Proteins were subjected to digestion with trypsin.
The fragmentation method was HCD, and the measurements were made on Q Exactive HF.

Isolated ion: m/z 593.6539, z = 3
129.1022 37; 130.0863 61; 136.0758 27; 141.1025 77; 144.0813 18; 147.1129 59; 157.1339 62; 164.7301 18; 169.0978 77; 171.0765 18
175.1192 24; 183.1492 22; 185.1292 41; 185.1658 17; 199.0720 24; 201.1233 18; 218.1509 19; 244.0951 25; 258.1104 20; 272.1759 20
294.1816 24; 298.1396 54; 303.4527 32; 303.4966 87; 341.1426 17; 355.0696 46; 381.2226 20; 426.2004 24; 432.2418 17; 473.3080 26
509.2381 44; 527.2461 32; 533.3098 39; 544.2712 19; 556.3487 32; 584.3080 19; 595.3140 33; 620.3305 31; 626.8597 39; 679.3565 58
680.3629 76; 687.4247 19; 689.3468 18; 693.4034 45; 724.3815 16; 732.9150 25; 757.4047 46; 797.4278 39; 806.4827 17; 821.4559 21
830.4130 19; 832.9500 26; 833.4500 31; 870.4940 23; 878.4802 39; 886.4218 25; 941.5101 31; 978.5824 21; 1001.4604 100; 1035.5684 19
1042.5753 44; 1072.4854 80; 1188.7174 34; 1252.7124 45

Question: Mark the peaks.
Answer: 169.0978 -> b2, 141.1025 -> a2, 130.0863 -> y1-NH3, 147.1129 -> y1, 298.1396 -> b3, 757.4047 -> y7, 1252.7124 -> y12, 693.4034 -> y7-CH4SO, 1042.5753 -> y10, 509.2381 -> b5-H2O, 626.8597 -> y12++, 797.4278 -> y15-NH3++, 129.1022 -> y1-H2O, 1188.7174 -> y12-CH4SO, 527.2461 -> b5, 556.3487 -> y6-CH4SO, 833.4500 -> y16-NH3++ M+1, 473.3080 -> y5, 832.9500 -> y16-NH3++, 426.2004 -> b4, 870.4940 -> y8, 978.5824 -> y10-CH4SO, 218.1509 -> y2, 201.1233 -> y2-NH3, 689.3468 -> b13++

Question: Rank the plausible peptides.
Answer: PAEQTPLTALHM[Oxidation]AALAK (98%)

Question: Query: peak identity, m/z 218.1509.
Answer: Ion y2 is the peak at m/z 218.1509: the last 2 residues (AK), charge 1+.

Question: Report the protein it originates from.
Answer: Uncharacterized protein, isoform B (CT19744, A0A0B4K6I6), residues 205 to 221 (not unique: other genes encoding it, 2).

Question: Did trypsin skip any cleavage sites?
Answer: None.

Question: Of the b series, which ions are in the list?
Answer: b2, b3, b4, b5 and b13.